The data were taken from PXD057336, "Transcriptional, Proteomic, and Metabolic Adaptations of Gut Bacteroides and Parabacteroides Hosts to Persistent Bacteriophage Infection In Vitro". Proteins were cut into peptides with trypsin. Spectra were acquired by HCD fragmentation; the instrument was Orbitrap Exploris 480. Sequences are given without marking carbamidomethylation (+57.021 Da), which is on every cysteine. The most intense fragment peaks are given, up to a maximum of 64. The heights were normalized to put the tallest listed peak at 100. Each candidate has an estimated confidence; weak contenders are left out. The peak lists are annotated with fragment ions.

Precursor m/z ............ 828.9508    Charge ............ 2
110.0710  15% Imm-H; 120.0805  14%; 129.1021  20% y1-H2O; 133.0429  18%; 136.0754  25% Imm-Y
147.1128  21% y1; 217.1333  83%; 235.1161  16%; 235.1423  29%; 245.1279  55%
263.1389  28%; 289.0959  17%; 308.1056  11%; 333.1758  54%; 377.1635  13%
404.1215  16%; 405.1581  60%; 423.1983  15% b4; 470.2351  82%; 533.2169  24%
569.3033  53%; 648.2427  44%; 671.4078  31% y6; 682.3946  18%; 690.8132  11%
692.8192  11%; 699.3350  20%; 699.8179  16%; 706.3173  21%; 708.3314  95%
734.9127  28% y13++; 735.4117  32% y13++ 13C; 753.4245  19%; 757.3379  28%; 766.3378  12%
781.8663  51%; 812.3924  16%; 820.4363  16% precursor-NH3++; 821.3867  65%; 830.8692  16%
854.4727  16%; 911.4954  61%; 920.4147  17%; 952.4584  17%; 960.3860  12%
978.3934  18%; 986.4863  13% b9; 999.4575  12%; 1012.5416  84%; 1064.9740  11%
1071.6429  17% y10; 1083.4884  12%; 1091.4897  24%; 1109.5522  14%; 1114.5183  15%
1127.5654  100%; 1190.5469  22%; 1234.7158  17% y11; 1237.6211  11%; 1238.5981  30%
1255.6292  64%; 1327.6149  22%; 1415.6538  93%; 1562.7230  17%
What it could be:
1) TSPHYSTVIPLLNSK 0.90
Molecular formula: C75H121N19O23 | Monoisotopic mass: 1655.8883 Da | Error: -0.7 ppm | Intensity explained: 13% | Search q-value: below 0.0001 | Residues the ladder does not order: T1-S2, P3-H4, S6-I9, P10-S14